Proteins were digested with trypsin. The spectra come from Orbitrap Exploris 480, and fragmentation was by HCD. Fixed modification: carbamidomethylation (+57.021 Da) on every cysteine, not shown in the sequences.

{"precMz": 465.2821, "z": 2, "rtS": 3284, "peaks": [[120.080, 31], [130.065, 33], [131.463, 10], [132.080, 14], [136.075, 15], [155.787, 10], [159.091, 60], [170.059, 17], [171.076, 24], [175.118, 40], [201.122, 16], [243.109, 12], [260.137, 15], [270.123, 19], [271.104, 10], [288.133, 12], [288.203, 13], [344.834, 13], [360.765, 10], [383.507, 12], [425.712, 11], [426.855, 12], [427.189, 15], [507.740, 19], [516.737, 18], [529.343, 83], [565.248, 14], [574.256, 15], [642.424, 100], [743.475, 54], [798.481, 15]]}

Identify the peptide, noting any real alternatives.
WTLGALLR (secure)

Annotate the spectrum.
* 642.424 = y6
* 529.343 = y5
* 159.091 = immonium W
* 743.475 = y7
* 175.118 = y1
* 270.123 = b2-H2O
* 260.137 = a2
* 288.203 = y2
* 288.133 = b2

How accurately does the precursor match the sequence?
Error in ppm: +0.2 (calculated m/z 465.2820).